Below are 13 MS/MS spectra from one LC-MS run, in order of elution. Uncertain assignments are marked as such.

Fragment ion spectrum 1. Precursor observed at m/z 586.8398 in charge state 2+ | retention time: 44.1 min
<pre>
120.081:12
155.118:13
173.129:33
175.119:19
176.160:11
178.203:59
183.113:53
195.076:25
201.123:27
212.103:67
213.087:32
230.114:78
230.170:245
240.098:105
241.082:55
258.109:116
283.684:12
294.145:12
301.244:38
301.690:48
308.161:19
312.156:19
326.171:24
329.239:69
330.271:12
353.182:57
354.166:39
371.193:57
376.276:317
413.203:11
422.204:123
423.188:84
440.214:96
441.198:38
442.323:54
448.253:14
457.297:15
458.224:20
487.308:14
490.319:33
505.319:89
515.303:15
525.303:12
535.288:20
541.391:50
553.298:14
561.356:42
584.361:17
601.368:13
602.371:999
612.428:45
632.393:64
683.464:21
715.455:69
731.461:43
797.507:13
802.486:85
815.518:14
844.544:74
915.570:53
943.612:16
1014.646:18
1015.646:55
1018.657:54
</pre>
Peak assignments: {"y1 +K(+229.16)": 376.276, "y2 +E": 505.319, "y3 +P": 602.371, "y4 +I": 715.455, "y5 +S": 802.486, "y6 +L": 915.570, "b2 +QE": 258.109, "b3 +L": 371.193, "b4 +S": 458.224, "y2-H2O": 487.308, "y3-H2O": 584.361, "b2-H2O": 240.098, "b2-NH3": 241.082, "b3-H2O": 353.182, "b3-NH3": 354.166, "b4-H2O": 440.214, "b4-NH3": 441.198, "b5-H2O": 553.298, "a2": 230.114, "internal LS-CO": 173.129, "internal LS-H2O": 183.113, "internal LS": 201.123, "whole tag": 230.170}
Proposed peptide: QELSIPEK(+229.16) - 0.99

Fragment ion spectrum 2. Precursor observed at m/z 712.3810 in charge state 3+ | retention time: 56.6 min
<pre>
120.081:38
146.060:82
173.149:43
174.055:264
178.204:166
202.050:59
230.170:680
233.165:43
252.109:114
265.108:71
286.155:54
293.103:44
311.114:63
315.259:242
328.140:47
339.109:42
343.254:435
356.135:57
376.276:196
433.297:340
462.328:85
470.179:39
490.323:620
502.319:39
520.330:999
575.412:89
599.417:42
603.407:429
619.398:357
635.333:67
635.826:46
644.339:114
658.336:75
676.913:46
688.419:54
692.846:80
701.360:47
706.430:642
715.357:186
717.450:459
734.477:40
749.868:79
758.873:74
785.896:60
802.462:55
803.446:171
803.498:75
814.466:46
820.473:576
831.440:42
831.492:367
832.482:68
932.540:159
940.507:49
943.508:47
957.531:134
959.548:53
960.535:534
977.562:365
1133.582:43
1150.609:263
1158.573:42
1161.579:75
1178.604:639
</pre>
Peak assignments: {"y1 +K(+229.16)": 376.276, "y2 +G": 433.297, "y3 +S": 520.330, "y4 +V": 619.398, "y5 +S": 706.430, "y6 +N": 820.473, "y7 +H": 957.531, "b1 +(+229.16)-I": 343.254, "b2 +F": 490.323, "b3 +I": 603.407, "b4 +N": 717.450, "b5 +N": 831.492, "b6 +E": 960.535, "b7 +W(+31.99)": 1178.604, "b8++ +H": 658.336, "b9++ +N": 715.357, "b10++ +S": 758.873, "y3-H2O": 502.319, "y5-H2O": 688.419, "y6-H2O": 802.462, "y6-NH3": 803.446, "y7-NH3": 940.507, "y8-NH3": 1158.573, "b5-NH3": 814.466, "b6-NH3": 943.508, "b7-NH3": 1161.579, "b10-H2O++": 749.868, "a1": 315.259, "a2": 462.328, "a3": 575.412, "a5": 803.498, "a6": 932.540, "a7": 1150.609, "internal HN": 252.109, "internal W(+31.99)H-CO": 328.140, "internal W(+31.99)H": 356.135, "internal W(+31.99)HN": 470.179, "imm(F)": 120.081, "whole tag": 230.170}
Proposed peptide: (+229.16)-IFINNEW(+31.99)HNSVSGK(+229.16) - 0.90

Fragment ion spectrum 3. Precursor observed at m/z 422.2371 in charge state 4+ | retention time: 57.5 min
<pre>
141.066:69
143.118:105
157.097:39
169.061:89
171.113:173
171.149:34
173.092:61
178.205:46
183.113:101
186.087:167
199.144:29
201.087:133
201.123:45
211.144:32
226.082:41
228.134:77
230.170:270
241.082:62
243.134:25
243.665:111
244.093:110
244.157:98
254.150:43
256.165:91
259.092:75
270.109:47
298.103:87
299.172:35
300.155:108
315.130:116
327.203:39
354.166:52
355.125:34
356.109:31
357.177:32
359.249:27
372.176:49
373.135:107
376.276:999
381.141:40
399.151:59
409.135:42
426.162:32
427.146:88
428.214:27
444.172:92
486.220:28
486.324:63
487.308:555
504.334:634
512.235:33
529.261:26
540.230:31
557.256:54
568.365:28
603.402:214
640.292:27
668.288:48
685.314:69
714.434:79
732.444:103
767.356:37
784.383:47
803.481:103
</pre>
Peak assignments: {"y1 +K(+229.16)": 376.276, "y2 +Q": 504.334, "y3 +V": 603.402, "y4 +E": 732.444, "y5 +A": 803.481, "b2 +AN": 186.087, "b3 +E": 315.130, "b4 +E": 444.172, "b5 +L": 557.256, "b7 +AG": 685.314, "b8 +V": 784.383, "y1-NH3": 359.249, "y2-H2O": 486.324, "y2-NH3": 487.308, "y2-NH3++": 244.157, "y4-H2O": 714.434, "b2-NH3": 169.061, "b3-NH3": 298.103, "b4-H2O": 426.162, "b4-NH3": 427.146, "b5-NH3": 540.230, "b7-NH3": 668.288, "b8-NH3": 767.356, "a5": 529.261, "internal VA-CO": 143.118, "internal GV": 157.097, "internal VA": 171.113, "internal VV-CO": 171.149, "internal AE-CO": 173.092, "internal VV": 199.144, "internal AE": 201.087, "internal NE-H2O": 226.082, "internal VQ": 228.134, "internal EE-H2O": 241.082, "internal EL": 243.134, "internal NE": 244.093, "internal GVV": 256.165, "internal EE": 259.092, "internal VAE": 300.155, "internal AGVV": 327.203, "internal EEL-H2O": 354.166, "internal NEE-H2O": 355.125, "internal EVQ": 357.177, "internal EEL": 372.176, "internal NEE": 373.135, "internal AEVQ": 428.214, "internal NEEL": 486.220, "whole tag": 230.170}
Proposed peptide: ANEELAGVVAEVQK(+229.16) - 0.99

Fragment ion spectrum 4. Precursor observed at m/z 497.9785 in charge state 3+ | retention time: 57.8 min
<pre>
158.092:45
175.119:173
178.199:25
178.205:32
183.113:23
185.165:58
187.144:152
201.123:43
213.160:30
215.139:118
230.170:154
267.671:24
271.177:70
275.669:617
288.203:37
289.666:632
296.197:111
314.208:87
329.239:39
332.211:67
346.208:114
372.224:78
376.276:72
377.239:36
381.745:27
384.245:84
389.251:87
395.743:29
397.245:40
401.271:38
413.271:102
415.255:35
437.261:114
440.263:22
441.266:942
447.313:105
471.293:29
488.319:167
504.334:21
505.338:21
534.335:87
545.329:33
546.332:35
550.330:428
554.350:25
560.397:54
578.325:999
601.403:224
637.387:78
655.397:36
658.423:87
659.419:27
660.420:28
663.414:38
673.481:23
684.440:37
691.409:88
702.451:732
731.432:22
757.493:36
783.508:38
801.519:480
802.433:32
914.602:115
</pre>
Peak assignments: {"y1 +R": 175.119, "y2 +L": 288.203, "y3 +T": 389.251, "y4 +V": 488.319, "y5 +L": 601.403, "y6 +T": 702.451, "y7 +V": 801.519, "y8 +L": 914.602, "b2 +(+229.16)-PG": 384.245, "b3 +G": 441.266, "b4 +H": 578.325, "b4++": 289.666, "b5 +L": 691.409, "b5++": 346.208, "b6++ +V": 395.743, "y1-NH3": 158.092, "y2-NH3": 271.177, "y3-NH3": 372.224, "y4-NH3": 471.293, "y6-H2O": 684.440, "y7-H2O": 783.508, "y10-NH3++": 546.332, "b7-H2O++": 437.261, "a3": 413.271, "a4": 550.330, "a5": 663.414, "internal VT-H2O": 183.113, "internal LV-CO": 185.165, "internal TL-CO": 187.144, "internal VT": 201.123, "internal LV": 213.160, "internal TL": 215.139, "internal LVT-H2O": 296.197, "internal LVT": 314.208, "internal TLVT": 415.255, "whole tag": 230.170}
Proposed peptide: (+229.16)-PGGHLVTLVTLR - 0.99

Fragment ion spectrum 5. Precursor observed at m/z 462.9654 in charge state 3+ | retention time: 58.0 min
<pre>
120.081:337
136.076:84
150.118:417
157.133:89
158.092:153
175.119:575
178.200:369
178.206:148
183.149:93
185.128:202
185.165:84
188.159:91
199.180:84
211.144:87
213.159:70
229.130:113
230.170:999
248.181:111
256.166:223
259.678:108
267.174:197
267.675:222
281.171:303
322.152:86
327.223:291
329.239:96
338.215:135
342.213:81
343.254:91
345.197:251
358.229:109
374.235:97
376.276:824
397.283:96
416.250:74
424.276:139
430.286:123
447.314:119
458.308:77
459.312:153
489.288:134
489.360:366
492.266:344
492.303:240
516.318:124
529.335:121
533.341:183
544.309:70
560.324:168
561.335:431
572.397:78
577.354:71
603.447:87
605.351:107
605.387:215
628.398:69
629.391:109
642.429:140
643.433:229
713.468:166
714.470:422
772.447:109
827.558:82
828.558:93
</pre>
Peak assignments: {"y1 +R": 175.119, "y4 +VLA": 458.308, "y6 +AL": 642.429, "y7 +A": 713.468, "b1 +(+229.16)-P": 327.223, "b2 +P": 424.276, "b3 +H": 561.335, "b3++": 281.171, "y1-NH3": 158.092, "y2-NH3": 229.130, "y3-NH3": 342.213, "a3": 533.341, "internal LAA": 256.166, "internal ALVL": 397.283, "whole tag": 230.170}
Proposed peptide: (+229.16)-PPHLAALVLAR - 0.99

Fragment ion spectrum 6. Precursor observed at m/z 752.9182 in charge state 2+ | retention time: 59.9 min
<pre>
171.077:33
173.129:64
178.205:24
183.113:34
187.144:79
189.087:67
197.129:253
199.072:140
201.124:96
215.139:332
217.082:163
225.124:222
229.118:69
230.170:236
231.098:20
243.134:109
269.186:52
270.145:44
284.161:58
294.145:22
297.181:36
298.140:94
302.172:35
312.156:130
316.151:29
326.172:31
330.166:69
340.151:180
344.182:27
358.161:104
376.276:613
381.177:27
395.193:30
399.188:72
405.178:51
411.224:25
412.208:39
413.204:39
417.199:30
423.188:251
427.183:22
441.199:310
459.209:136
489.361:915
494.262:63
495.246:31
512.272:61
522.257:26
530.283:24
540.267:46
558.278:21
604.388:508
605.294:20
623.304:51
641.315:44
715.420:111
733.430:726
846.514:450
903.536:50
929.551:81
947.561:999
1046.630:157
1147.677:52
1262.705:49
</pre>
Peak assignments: {"y1 +K(+229.16)": 376.276, "y2 +I": 489.361, "y3 +D": 604.388, "y4 +E": 733.430, "y5 +L": 846.514, "y6 +T": 947.561, "y7 +V": 1046.630, "y8 +T": 1147.677, "y9 +D": 1262.705, "b2 +EL": 243.134, "b3 +D": 358.161, "b4 +T": 459.209, "b5 +V": 558.278, "y4-H2O": 715.420, "y6-H2O": 929.551, "b2-H2O": 225.124, "b3-H2O": 340.151, "b4-H2O": 441.199, "b5-H2O": 540.267, "b6-H2O": 641.315, "a2": 215.139, "a3": 330.166, "a5": 530.283, "internal TV-CO": 173.129, "internal TV-H2O": 183.113, "internal DT-CO": 189.087, "internal DT-H2O": 199.072, "internal TV": 201.124, "internal DT": 217.082, "internal LD": 229.118, "internal TVT-H2O": 284.161, "internal DTV-H2O": 298.140, "internal TVT": 302.172, "internal DTV": 316.151, "internal TLE-H2O": 326.172, "internal TLE": 344.182, "internal DTVT": 417.199, "whole tag": 230.170}
Proposed peptide: ELDTVTLEDIK(+229.16) - 0.99

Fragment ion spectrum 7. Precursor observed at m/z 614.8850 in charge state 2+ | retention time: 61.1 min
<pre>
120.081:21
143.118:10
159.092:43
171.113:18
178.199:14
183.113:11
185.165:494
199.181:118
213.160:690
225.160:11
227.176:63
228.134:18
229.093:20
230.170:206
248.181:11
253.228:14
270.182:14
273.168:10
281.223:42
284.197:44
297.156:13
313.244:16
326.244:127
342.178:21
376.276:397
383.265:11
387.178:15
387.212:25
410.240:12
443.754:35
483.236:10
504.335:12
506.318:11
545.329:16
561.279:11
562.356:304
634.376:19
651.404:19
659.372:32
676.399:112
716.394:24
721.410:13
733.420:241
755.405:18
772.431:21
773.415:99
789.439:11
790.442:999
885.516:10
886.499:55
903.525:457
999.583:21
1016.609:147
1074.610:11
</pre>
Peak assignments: {"y1 +K(+229.16)": 376.276, "y2 +W": 562.356, "y3 +N": 676.399, "y4 +G": 733.420, "y5 +G": 790.442, "y6 +L": 903.525, "y7 +I": 1016.609, "b2 +IV": 213.160, "b3 +I": 326.244, "y2-NH3": 545.329, "y3-NH3": 659.372, "y4-NH3": 716.394, "y5-NH3": 773.415, "y5-NH3++": 387.212, "y6-NH3": 886.499, "y6-NH3++": 443.754, "y7-NH3": 999.583, "a2": 185.165, "internal LG-CO": 143.118, "internal LG": 171.113, "internal IL-CO": 199.181, "internal IL": 227.176, "internal LGG": 228.134, "internal GGN": 229.093, "internal ILG": 284.197, "internal LGGN": 342.178, "internal VILG": 383.265, "imm(W)": 159.092, "whole tag": 230.170}
Proposed peptide: IVILGGNWK(+229.16) - 0.99

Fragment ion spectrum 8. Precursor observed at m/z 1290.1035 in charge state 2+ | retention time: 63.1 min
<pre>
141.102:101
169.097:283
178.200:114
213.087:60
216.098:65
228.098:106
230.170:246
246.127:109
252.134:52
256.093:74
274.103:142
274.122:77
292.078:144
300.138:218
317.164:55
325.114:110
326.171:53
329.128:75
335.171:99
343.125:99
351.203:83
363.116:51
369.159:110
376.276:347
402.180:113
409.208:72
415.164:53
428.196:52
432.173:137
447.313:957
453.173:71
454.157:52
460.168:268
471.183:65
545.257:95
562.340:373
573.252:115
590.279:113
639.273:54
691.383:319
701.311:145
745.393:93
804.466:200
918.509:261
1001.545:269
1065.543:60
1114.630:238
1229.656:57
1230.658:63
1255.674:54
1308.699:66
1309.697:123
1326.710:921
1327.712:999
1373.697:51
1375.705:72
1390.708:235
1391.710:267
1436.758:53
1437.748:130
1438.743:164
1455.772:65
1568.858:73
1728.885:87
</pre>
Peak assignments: {"y1 +K(+229.16)": 376.276, "y2 +A": 447.313, "y3 +D": 562.340, "y4 +E": 691.383, "y5 +L": 804.466, "y6 +N": 918.509, "y7 +M(+15.99)": 1065.543, "y10 +PDI": 1390.708, "b3 +DGT": 274.103, "y7-CH4SO": 1001.545, "y8-CH4SO": 1114.630, "y9-CH4SO": 1229.656, "y10-CH4SO": 1326.710, "b3-H2O": 256.093, "b4-H2O": 343.125, "b5-H2O": 471.183, "b7-H2O": 639.273, "internal PAM": 300.138, "internal PDI": 326.171, "internal AMC(+57.02)": 363.116, "internal C(+57.02)LQ": 402.180, "internal QPAM": 428.196, "internal PAMC(+57.02)": 460.168, "internal PAMC(+57.02)L": 573.252, "internal PAMC(+57.02)LQ": 701.311, "whole tag": 230.170, "y9-CH4SO iso1": 1230.658, "y10-CH4SO iso1": 1327.712, "y10 iso1": 1391.710}
Proposed peptide: DGTSQPAMC(+57.02)LQPDIM(+15.99)NLEDAK(+229.16) - 0.90

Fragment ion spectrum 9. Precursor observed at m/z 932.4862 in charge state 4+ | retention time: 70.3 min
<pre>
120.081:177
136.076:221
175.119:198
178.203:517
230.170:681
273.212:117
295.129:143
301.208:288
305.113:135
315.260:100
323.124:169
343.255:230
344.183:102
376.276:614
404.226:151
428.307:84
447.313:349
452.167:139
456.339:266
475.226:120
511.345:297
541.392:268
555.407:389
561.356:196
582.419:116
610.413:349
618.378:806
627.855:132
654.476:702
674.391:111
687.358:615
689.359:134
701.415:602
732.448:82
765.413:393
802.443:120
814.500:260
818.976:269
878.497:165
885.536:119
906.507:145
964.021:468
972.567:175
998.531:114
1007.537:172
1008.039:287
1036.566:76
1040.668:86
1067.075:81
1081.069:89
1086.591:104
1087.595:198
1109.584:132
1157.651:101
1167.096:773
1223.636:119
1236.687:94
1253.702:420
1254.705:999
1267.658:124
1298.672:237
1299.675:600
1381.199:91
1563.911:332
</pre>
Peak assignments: {"y1 +K(+229.16)": 376.276, "y2 +A": 447.313, "y3 +N": 561.356, "y4 +G": 618.378, "y5 +M(+15.99)": 765.413, "y6 +I": 878.497, "y8 +SA": 1036.566, "b1 +(+229.16)-L": 343.255, "b2 +L": 456.339, "b3 +V": 555.407, "b4 +V": 654.476, "b12++": 906.507, "b13++ +D": 964.021, "b14++ +S": 1007.537, "b15++ +F": 1081.069, "b16++ +G": 1109.584, "b17++ +D": 1167.096, "b18++ +L": 1223.636, "y5-CH4SO": 701.415, "y6-CH4SO": 814.500, "y7-CH4SO": 885.536, "y8-CH4SO": 972.567, "b14-H2O++": 998.531, "b22-NH3++": 1381.199, "a1": 315.260, "imm(F)": 120.081, "imm(Y)": 136.076, "whole tag": 230.170, "b14++ iso1": 1008.039}
Proposed peptide: (+229.16)-LLVVYPW(+15.99)TQRYFDSFGDLSSASAIM(+15.99)GNAK(+229.16) - 0.40 / (+229.16)-LLVVYP(+15.99)WTQRYFDSFGDLSSASAIM(+15.99)GNAK(+229.16) - 0.30 / something else - 0.30
The doubt is over which residue is modified.

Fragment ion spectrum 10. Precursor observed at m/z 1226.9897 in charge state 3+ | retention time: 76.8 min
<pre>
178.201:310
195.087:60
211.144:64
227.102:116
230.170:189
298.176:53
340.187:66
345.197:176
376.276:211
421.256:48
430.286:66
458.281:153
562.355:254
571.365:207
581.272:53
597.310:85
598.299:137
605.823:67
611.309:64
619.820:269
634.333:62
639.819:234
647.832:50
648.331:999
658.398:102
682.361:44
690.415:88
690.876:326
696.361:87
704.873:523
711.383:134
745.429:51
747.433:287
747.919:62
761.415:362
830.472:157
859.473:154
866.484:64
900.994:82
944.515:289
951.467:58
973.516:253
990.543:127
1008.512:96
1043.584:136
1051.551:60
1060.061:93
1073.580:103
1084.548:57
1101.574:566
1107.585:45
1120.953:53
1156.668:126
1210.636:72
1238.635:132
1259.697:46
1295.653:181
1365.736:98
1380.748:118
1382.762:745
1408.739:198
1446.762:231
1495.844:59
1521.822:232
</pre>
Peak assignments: {"y1 +K(+229.16)": 376.276, "y2 +W": 562.355, "y3 +Q": 690.415, "y4 +G": 747.433, "y6 +NM(+15.99)": 1008.512, "y7 +V": 1107.585, "y10 +PEL": 1446.762, "b1 +(+229.16)-D": 345.197, "b2 +I": 458.281, "b3 +L": 571.365, "b4 +S": 658.398, "b5 +S": 745.429, "b6 +N": 859.473, "b7 +N": 973.516, "b8 +Q": 1101.574, "b9 +H": 1238.635, "b9++": 619.820, "b10 +G": 1295.653, "b10++": 648.331, "b11 +I": 1408.739, "b11++": 704.873, "b12 +L": 1521.822, "b12++": 761.415, "b14++ +PL": 866.484, "b17++ +SWN": 1060.061, "y5-CH4SO": 830.472, "y6-CH4SO": 944.515, "y7-CH4SO": 1043.584, "y8-CH4SO": 1156.668, "y10-CH4SO": 1382.762, "y11-CH4SO": 1495.844, "b8-NH3": 1084.548, "b9-NH3++": 611.309, "b10-NH3++": 639.819, "b11-NH3++": 696.361, "b15-H2O++": 900.994, "b17-NH3++": 1051.551, "a2": 430.286, "a8": 1073.580, "a9": 1210.636, "a11": 1380.748, "internal HG": 195.087, "internal LP": 211.144, "internal PE": 227.102, "internal PLS": 298.176, "internal IPE": 340.187, "internal HGIL": 421.256, "internal PLSWN": 598.299, "internal PLSWNI": 711.383, "whole tag": 230.170}
Proposed peptide: (+229.16)-DILSSNNQHGILPLSWNIPELVNM(+15.99)GQWK(+229.16) via the M+1 peak - 0.99

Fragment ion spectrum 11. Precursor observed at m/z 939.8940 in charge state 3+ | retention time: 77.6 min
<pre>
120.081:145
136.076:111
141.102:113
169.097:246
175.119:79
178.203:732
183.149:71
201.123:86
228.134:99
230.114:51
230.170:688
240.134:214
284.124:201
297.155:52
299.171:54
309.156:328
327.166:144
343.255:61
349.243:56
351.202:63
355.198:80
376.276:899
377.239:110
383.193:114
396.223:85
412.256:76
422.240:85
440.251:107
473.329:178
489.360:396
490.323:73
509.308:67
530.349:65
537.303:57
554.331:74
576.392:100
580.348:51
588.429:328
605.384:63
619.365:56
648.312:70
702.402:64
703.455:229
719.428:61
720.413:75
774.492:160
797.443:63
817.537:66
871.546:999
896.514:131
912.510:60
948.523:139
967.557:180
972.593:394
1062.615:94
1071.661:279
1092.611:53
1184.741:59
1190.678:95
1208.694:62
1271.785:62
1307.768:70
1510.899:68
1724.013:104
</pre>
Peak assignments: {"y1 +K(+229.16)": 376.276, "y2 +I": 489.360, "y3 +V": 588.429, "y4 +D": 703.455, "y5 +A": 774.492, "y6 +P": 871.546, "y7 +T": 972.593, "y8 +V": 1071.661, "y9 +L": 1184.741, "y10 +S": 1271.785, "y13 +PAA": 1510.899, "b6": 554.331, "b10": 896.514, "b11 +A": 967.557, "b14 +LAG": 1208.694, "b15 +V": 1307.768, "b6-NH3": 537.303, "b14-H2O": 1190.678, "internal PA-CO": 141.102, "internal PA": 169.097, "internal SL": 201.123, "internal IN": 228.134, "internal TAG": 230.114, "internal PAA": 240.134, "internal PAD": 284.124, "internal PAAS": 327.166, "internal PADV": 383.193, "internal PAASL": 440.251, "whole tag": 230.170}
Proposed peptide: VGGINLLTAGALAGVPAASLVTPADVIK(+229.16) - 0.99

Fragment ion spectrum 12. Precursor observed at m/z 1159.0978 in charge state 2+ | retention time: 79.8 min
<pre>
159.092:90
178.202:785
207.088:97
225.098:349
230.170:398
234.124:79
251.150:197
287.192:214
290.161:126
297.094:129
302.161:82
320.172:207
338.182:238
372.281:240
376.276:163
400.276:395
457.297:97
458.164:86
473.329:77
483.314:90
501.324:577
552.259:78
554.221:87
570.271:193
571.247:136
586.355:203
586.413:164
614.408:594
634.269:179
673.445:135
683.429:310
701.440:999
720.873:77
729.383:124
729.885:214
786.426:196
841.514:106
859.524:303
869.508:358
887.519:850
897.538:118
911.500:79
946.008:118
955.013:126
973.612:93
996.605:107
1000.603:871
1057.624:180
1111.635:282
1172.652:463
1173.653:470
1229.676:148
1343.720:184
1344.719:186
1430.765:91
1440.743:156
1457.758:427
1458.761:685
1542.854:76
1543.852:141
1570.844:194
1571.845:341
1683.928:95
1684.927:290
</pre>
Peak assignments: {"y2 +M(+15.99)M": 297.094, "y5 +HSI": 634.269, "b1 +(+229.16)-G": 287.192, "b2 +L": 400.276, "b3 +T": 501.324, "b4 +L": 614.408, "b5 +S": 701.440, "b6 +W": 887.519, "b7 +I": 1000.603, "b8 +G": 1057.624, "b9 +D": 1172.652, "b10 +G": 1229.676, "b11 +N": 1343.720, "b12 +N": 1457.758, "b13 +I": 1570.844, "b14 +L": 1683.928, "y5-CH4SO": 570.271, "b3-H2O": 483.314, "b5-H2O": 683.429, "b6-H2O": 869.508, "b12-NH3": 1440.743, "b16-NH3++": 946.008, "a2": 372.281, "a3": 473.329, "a4": 586.413, "a5": 673.445, "a6": 859.524, "a13": 1542.854, "internal HS-H2O": 207.088, "internal HS": 225.098, "internal LH": 251.150, "internal LHS-H2O": 320.172, "internal LHS": 338.182, "imm(W)": 159.092, "whole tag": 230.170, "b9 iso1": 1173.653, "b11 iso1": 1344.719, "b12 iso1": 1458.761, "b13 iso1": 1571.845}
Proposed peptide: (+229.16)-GLTLSWIGDGNNILHSIM(+15.99)M - 0.99

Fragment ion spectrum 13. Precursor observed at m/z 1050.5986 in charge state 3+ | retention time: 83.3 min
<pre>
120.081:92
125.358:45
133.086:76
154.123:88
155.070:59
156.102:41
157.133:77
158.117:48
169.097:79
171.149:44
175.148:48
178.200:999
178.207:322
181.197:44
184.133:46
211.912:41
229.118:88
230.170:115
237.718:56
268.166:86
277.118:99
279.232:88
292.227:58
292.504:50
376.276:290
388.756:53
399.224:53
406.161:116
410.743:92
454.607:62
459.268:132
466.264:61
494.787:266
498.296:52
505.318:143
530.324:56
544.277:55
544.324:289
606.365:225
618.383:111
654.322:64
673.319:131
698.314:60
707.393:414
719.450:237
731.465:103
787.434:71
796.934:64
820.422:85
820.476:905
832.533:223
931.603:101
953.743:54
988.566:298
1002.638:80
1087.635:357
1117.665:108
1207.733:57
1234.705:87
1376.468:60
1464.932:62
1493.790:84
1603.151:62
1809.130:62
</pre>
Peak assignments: {"y1 +K(+229.16)": 376.276, "y2 +E": 505.318, "y3 +T": 606.365, "y4 +L": 719.450, "y5 +I": 832.533, "y6 +V": 931.603, "y7 +A": 1002.638, "y8 +D": 1117.665, "b4": 544.324, "b5 +Y": 707.393, "b6 +L": 820.476, "b8 +PA": 988.566, "b9 +V": 1087.635, "b10 +F": 1234.705, "internal PA": 169.097, "internal EV": 229.118, "internal PAV": 268.166, "internal FE": 277.118, "internal LVDA": 399.224, "internal FEE": 406.161, "internal PAVFE": 544.277, "internal PAVFEE": 673.319, "imm(F)": 120.081, "whole tag": 230.170}
Proposed peptide: (+229.16)-SVGAYLPAVFEEVLDLVDAVILTEK(+229.16) via the M+1 peak - 0.99

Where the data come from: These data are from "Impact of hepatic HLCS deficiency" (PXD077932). Sample organism: Mus musculus. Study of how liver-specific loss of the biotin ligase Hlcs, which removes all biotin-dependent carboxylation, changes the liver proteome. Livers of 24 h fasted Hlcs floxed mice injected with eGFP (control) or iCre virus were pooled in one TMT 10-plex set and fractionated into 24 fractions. Experimental condition: run type: fraction series; material: liver; genotype: Hlcs floxed; time: 24 h fasted; tmt mix: eGFP-injected control and iCre-injected Hlcs liver knockout; fraction: 12. The peptides come from proteins digested with trypsin. Instrument: Orbitrap Fusion Lumos (fragmentation by HCD).